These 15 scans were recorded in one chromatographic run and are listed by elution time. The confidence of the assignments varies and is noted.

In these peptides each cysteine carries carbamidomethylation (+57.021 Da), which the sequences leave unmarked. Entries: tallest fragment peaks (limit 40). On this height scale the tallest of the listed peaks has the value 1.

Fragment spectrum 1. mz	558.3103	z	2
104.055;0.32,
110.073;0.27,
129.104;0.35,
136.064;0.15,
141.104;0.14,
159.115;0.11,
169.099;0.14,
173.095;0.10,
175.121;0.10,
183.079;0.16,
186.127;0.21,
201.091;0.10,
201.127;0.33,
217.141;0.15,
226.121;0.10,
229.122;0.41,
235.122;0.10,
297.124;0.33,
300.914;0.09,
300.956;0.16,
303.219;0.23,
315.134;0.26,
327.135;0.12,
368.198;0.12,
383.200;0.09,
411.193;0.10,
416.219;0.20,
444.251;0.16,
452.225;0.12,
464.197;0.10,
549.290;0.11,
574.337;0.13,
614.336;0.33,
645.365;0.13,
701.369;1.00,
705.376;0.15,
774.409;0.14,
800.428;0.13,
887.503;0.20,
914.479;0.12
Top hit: VEIETKPN[Deamidated]GK [0.75]
Observed mass: 1114.606 Da
Ion assignments: 229.122 = b2 | 129.104 = y1-H2O | 201.127 = a2 | 186.127 = y2-H2O | 887.503 = y8 | 416.219 = y4 | 444.251 = y8++ | 774.409 = y7 | 645.365 = y6

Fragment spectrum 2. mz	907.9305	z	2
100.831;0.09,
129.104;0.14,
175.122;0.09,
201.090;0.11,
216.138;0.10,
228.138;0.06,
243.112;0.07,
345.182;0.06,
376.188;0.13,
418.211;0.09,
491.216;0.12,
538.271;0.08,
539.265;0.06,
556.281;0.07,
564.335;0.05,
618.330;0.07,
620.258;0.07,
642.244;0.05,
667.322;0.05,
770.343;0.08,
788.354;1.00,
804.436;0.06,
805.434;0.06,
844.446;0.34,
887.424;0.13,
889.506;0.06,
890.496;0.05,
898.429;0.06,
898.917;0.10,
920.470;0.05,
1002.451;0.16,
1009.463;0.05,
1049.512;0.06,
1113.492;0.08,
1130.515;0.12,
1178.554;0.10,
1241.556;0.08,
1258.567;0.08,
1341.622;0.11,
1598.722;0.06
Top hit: EALNQQQDVPAEDGGDK selected as M+1 [0.99]
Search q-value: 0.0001 | Observed mass: 1813.846 Da (M+1 peak)
Ion assignments: 788.354 = y8 | 1002.451 = y10 | 129.104 = y1-H2O | 376.188 = y4 | 887.424 = y9 | 1130.515 = y11 | 491.216 = y5 | 201.090 = b2 | 898.917 = prec-NH3++ | 1258.567 = y12 | 1113.492 = y11-NH3 | 1241.556 = y12-NH3 | 538.271 = b5-H2O | 770.343 = y8-H2O | 556.281 = b5 | 243.112 = internal-NQ | 620.258 = y6 | 228.138 = internal-LN | 898.429 = prec-H2O++

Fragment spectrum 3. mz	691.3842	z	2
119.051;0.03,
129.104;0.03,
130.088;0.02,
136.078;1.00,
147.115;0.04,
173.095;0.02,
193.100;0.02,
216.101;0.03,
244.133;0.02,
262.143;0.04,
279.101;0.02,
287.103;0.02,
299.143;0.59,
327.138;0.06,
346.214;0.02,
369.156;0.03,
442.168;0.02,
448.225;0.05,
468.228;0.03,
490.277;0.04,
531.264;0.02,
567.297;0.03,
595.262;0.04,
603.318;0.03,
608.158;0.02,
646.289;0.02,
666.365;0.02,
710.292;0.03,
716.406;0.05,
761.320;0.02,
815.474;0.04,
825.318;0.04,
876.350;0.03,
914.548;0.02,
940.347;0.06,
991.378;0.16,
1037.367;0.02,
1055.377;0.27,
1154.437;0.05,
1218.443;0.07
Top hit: TNH[Oxidation]VVVIQEAQK [0.40]
Observed mass: 1380.754 Da
Ion assignments: 716.406 = y6 | 147.115 = y1 | 815.474 = y7 | 129.104 = y1-H2O | 216.101 = b2 | 567.297 = b5 | 468.228 = b4 | 369.156 = b3 | 603.318 = y5 | 914.548 = y8 | 666.365 = b6 | 130.088 = y1-NH3 | 346.214 = y3

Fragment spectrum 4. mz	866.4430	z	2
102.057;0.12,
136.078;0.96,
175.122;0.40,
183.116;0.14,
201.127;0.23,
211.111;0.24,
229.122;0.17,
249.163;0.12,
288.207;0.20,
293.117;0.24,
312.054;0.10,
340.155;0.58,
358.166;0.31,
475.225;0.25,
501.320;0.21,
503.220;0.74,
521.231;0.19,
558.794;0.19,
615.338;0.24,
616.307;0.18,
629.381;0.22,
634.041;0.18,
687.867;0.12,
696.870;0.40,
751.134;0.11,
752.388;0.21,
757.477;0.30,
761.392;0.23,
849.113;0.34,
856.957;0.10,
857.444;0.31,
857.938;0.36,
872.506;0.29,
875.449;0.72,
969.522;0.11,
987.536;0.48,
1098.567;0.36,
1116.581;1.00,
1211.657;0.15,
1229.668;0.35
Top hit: EVEYIE[Dehydrated]DDKQNVIR [0.40]; EVE[Dehydrated]YIEDDKQNVIR [0.30]
The fragments leave the site open.
Observed mass: 1730.871 Da
Ion assignments for the leading candidate: 136.078 = immonium Y | 503.220 = b4-H2O | 340.155 = b3-H2O | 987.536 = y8 | 175.122 = y1 | 857.938 = prec-NH3++ | 1098.567 = y9 | 358.166 = b3 | 857.444 = prec-H2O++ | 757.477 = y6 | 872.506 = y7 | 293.117 = internal-EY | 211.111 = b2-H2O | 201.127 = a2 | 629.381 = y5 | 752.388 = y12++ | 501.320 = y4 | 288.207 = y2 | 521.231 = b4 | 616.307 = b5-H2O | 229.122 = b2 | 1211.657 = y10 | 102.057 = a1 | 687.867 = y11++ | 969.522 = y8-H2O

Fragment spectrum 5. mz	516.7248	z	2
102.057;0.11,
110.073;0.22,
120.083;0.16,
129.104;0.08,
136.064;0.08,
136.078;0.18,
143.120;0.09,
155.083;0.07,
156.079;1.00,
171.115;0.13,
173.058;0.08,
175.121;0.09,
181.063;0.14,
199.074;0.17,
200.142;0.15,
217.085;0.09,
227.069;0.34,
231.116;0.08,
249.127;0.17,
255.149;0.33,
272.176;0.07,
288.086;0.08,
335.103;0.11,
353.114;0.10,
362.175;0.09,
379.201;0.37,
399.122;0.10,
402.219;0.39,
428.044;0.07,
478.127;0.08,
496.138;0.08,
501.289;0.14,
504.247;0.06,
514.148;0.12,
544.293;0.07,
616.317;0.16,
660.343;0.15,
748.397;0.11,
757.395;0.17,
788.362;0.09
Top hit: EDGDDVFVH [0.99]
Error: +14.9 ppm | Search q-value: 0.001 | Observed mass: 1031.435 Da
Ion assignments: 156.079 = y1 | 402.219 = y3 | 227.069 = b2-H2O | 255.149 = y2 | 110.073 = immonium H | 120.083 = immonium F | 616.317 = y5 | 501.289 = y4 | 514.148 = b5-H2O | 102.057 = a1 | 399.122 = b4-H2O | 217.085 = a2 | 362.175 = internal-DVF | 788.362 = y7 | 173.058 = internal-DG | 288.086 = internal-DGD

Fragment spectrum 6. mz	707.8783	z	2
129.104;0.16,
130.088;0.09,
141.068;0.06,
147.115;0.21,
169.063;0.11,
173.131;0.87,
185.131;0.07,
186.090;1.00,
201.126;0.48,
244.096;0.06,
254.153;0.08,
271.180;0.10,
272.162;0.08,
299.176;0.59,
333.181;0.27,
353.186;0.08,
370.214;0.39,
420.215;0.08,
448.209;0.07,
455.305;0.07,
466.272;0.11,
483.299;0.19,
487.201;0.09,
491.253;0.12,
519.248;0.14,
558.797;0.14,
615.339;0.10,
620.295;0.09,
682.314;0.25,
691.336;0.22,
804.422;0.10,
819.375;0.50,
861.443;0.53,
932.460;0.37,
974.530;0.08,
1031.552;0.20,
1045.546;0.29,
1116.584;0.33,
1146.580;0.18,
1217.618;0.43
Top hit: ANIALIHYADGEK [0.99]
Error: +11.9 ppm | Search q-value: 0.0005 | Observed mass: 1413.742 Da
Ion assignments: 186.090 = b2 | 299.176 = b3 | 819.375 = y7 | 370.214 = b4 | 932.460 = y8 | 1116.584 = y10 | 1045.546 = y9 | 333.181 = y3 | 682.314 = y6 | 147.115 = y1 | 483.299 = b5 | 129.104 = y1-H2O | 519.248 = y5 | 558.797 = y10++ | 466.272 = b5-NH3 | 169.063 = b2-NH3 | 271.180 = a3 | 615.339 = y11++ | 130.088 = y1-NH3 | 487.201 = internal-HYAD | 353.186 = b4-NH3 | 455.305 = a5 | 185.131 = internal-IA | 448.209 = y4 | 244.096 = internal-ADG

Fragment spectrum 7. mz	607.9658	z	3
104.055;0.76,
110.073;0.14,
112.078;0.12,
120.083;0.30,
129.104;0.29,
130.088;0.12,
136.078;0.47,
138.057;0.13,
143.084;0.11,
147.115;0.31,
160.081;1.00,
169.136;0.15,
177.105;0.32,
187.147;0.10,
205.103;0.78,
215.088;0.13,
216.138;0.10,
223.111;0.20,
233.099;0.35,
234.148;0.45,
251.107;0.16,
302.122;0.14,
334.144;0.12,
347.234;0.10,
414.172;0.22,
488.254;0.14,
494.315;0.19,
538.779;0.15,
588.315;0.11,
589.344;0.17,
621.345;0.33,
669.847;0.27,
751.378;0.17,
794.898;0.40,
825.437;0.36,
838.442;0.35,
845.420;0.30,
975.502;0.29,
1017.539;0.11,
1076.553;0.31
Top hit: MTSYYVTHGTADFLSK selected as M+1 [0.99]
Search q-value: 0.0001 | Observed mass: 1820.876 Da (M+1 peak)
Ion assignments: 205.103 = a2 | 104.055 = immonium M | 136.078 = immonium Y | 234.148 = y2 | 794.898 = y14++ | 233.099 = b2 | 838.442 = y8 | 147.115 = y1 | 1076.553 = y10 | 120.083 = immonium F | 845.420 = y15++ | 129.104 = y1-H2O | 975.502 = y9 | 669.847 = y12++ | 414.172 = internal-SYY | 223.111 = internal-SY-CO | 751.378 = y13++ | 251.107 = internal-SY | 538.779 = y10++ | 488.254 = y9++ | 302.122 = b3-H2O | 110.073 = immonium H | 215.088 = b2-H2O | 130.088 = y1-NH3 | 334.144 = internal-ADF | 588.315 = y11++ | 216.138 = y2-H2O | 347.234 = y3

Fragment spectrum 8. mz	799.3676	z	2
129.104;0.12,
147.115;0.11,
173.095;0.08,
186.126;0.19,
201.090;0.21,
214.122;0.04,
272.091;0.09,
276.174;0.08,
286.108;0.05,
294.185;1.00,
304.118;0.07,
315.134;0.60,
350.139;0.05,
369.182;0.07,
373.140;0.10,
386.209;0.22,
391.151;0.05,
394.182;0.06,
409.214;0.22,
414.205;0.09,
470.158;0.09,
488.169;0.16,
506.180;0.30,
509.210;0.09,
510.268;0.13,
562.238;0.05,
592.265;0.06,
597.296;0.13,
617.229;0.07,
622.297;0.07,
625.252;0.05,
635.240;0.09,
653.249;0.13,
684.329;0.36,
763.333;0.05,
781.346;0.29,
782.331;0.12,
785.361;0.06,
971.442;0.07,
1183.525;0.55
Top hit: AENVPDWYIDSCK selected as M+1 [0.99]
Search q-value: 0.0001 | Observed mass: 1596.721 Da (M+1 peak)
Ion assignments: 315.134 = b3 | 1183.525 = y9 | 386.209 = a4 | 201.090 = b2 | 129.104 = y1-H2O | 147.115 = y1 | 414.205 = b4 | 509.210 = y4 | 173.095 = a2 | 971.442 = y7 | 622.297 = y5 | 785.361 = y6 | 394.182 = y3 | 592.265 = y9++ | 562.238 = internal-PDWY

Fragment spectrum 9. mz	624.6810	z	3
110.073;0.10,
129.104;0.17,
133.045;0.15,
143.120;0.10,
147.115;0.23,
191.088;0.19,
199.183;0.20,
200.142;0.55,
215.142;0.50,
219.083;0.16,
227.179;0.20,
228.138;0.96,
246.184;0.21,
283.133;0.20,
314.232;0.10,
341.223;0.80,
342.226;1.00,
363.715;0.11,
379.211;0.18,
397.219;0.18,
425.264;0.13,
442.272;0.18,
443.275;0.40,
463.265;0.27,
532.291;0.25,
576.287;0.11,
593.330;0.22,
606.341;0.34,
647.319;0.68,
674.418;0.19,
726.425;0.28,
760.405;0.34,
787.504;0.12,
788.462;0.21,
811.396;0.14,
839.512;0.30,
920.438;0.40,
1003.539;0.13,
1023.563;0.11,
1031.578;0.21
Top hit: KLENIQIICLN[Deamidated]GAQTR [0.90]
Error: +14.8 ppm | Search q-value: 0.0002 | Observed mass: 1871.021 Da
Ion assignments: 647.319 = y6 | 920.438 = y8 | 760.405 = y7 | 839.512 = b7 | 726.425 = b6 | 532.291 = y5 | 133.045 = immonium C(cam) | 363.715 = b6++

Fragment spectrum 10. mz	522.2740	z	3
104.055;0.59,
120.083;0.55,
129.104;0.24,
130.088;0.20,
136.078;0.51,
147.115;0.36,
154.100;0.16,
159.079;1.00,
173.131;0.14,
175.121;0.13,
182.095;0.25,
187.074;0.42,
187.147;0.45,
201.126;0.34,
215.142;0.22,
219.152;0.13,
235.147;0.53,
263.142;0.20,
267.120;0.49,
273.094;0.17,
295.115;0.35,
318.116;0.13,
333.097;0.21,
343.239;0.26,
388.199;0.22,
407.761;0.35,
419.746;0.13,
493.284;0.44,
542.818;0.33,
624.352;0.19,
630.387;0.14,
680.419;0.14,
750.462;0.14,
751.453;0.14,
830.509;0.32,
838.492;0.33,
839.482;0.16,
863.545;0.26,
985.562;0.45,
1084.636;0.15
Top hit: N[Deamidated]AMYVFSAHSLPVK [0.98]
Error: +15.7 ppm | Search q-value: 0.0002 | Observed mass: 1563.800 Da
Ion assignments: 159.079 = a2 | 104.055 = immonium M | 120.083 = immonium F | 235.147 = internal-YV-CO | 136.078 = immonium Y | 267.120 = internal-MY-CO | 985.562 = y9 | 493.284 = y9++ | 187.074 = b2 | 147.115 = y1 | 295.115 = internal-MY | 201.126 = internal-SL | 838.492 = y8 | 542.818 = y10++ | 343.239 = y3 | 129.104 = y1-H2O | 263.142 = internal-YV | 130.088 = y1-NH3 | 624.352 = y11++ | 1084.636 = y10 | 173.131 = internal-SL-CO | 751.453 = y7 | 680.419 = y6 | 419.746 = y8++ | 318.116 = b3

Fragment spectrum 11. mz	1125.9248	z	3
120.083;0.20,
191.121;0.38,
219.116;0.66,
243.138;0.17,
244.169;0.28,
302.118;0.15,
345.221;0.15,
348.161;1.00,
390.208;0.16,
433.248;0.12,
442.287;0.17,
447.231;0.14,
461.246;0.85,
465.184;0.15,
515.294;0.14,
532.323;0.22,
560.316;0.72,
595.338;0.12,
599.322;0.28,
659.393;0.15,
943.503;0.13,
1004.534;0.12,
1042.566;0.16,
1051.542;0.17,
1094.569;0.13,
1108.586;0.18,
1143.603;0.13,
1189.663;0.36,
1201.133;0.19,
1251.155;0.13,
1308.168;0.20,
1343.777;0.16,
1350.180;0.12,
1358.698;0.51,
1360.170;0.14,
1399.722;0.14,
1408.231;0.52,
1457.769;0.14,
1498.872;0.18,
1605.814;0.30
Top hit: AFELVVTNTNAIADQCEPIVPVKDELYTPK selected as M+1 [0.90]
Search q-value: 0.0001 | Observed mass: 3374.753 Da (M+1 peak)
Ion assignments: 348.161 = b3 | 461.246 = b4 | 560.316 = b5 | 219.116 = b2 | 1408.231 = y25++ | 1358.698 = y24++ | 191.121 = a2 | 1189.663 = y10 | 1605.814 = b29-H2O++ | 244.169 = y2 | 532.323 = a5 | 120.083 = immonium F | 1308.168 = y23++ | 1498.872 = y13 | 243.138 = internal-EL | 1051.542 = y18++ | 390.208 = internal-FEL | 345.221 = y3 | 1399.722 = y25-NH3++ | 1457.769 = y26++ | 1251.155 = y22++ | 1143.603 = y20++ | 595.338 = y10++ | 1350.180 = y24-NH3++ | 433.248 = a4

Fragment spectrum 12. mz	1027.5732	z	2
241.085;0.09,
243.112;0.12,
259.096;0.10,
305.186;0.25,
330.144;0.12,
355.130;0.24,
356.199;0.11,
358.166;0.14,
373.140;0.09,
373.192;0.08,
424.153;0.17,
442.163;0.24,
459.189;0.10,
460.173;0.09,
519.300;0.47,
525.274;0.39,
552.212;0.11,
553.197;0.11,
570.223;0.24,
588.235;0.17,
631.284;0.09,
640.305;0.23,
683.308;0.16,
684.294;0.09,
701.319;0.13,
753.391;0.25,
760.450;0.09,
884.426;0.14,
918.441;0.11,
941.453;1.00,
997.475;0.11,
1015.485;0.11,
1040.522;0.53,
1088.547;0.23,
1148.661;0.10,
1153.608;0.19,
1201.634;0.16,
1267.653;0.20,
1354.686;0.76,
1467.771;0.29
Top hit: NAGLLAAQILGINDNDIATR selected as M+1 [0.70]
Observed mass: 2053.132 Da (M+1 peak)
Ion assignments: 1088.547 = y10 | 1201.634 = y11 | 243.112 = b3 | 918.441 = y8 | 356.199 = b4

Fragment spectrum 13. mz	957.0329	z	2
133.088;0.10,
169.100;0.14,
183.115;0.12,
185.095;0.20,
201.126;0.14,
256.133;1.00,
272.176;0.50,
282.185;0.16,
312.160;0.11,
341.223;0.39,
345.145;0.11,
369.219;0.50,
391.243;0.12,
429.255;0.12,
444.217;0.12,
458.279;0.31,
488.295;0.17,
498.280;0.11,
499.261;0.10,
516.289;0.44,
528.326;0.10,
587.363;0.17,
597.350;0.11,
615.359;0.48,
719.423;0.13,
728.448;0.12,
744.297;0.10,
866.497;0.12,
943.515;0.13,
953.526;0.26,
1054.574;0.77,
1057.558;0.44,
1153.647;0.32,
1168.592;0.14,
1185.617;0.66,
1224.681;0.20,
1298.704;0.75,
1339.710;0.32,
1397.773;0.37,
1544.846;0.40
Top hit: SPAIFVIQNN[Ammonia-loss]GFAISVPR [0.60]; SPAIFVIQN[Ammonia-loss]NGFAISVPR [0.10]
The fragments leave the site open.
Observed mass: 1912.051 Da
Ion assignments for the leading candidate: 256.133 = b3 | 1298.704 = y12 | 1185.617 = y11 | 272.176 = y2 | 369.219 = b4 | 615.359 = b6 | 1057.558 = y10 | 516.289 = b5 | 1544.846 = y14 | 341.223 = a4 | 1397.773 = y13 | 458.279 = y4 | 953.526 = b9-NH3 | 185.095 = b2 | 587.363 = a6 | 488.295 = a5 | 282.185 = internal-PAI | 201.126 = internal-IS | 1168.592 = y11-NH3 | 169.100 = internal-PA | 943.515 = y9 | 183.115 = internal-IS-H2O | 429.255 = internal-PAIF | 728.448 = b7 | 498.280 = b5-H2O | 597.350 = b6-H2O | 528.326 = internal-PAIFV

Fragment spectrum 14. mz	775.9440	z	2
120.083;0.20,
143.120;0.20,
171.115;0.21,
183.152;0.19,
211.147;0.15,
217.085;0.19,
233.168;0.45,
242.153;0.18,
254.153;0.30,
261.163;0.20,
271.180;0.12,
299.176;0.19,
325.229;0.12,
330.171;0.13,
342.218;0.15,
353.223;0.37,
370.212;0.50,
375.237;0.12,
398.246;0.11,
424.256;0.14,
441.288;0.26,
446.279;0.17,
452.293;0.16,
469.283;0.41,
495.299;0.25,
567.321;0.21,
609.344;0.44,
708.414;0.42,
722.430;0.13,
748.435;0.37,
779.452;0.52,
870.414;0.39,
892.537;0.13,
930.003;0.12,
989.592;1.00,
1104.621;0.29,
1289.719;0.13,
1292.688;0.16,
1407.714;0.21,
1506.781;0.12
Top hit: FIAEELVPYLDLK selected as M+1 [0.25]
Observed mass: 1549.873 Da (M+1 peak)
Ion assignments: 233.168 = a2 | 748.435 = y6 | 120.083 = immonium F | 261.163 = b2 | 424.256 = y7++ | 1289.719 = y11

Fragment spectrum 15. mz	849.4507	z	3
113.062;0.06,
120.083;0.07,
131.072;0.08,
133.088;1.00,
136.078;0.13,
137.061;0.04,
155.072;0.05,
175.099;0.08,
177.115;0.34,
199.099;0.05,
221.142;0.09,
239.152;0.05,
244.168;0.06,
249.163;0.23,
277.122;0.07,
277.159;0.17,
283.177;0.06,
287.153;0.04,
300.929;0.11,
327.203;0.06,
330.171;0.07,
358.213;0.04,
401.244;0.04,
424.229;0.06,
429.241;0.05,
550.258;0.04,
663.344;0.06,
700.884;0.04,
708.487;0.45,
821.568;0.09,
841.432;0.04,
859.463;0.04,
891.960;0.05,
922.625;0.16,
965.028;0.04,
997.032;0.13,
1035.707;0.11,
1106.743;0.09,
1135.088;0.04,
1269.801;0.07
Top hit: LYFEPLTIEDVM[Oxidation]HIIDLENPK selected as M+1 [0.85]
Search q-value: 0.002 | Observed mass: 2545.330 Da (M+1 peak)
Ion assignments: 249.163 = a2 | 277.159 = b2 | 997.032 = y17++ | 136.078 = immonium Y | 120.083 = immonium F | 244.168 = y2 | 424.229 = b3 | 891.960 = y15++ | 358.213 = y3 | 965.028 = y17-CH4SO++ | 1135.088 = y19++ | 841.432 = y14++

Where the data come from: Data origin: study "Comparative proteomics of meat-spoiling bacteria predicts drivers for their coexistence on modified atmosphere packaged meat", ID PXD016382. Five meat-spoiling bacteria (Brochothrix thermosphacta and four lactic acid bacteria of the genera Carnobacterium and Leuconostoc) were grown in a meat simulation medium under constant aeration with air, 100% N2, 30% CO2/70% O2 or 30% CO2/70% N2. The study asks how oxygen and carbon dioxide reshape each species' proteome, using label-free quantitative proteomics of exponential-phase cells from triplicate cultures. Conditions of this sample: material: bacterial cells; medium: meat simulation medium; time: exponential growth phase. Digestion: trypsin. Spectra were acquired by HCD fragmentation; the instrument was Q Exactive HF-X.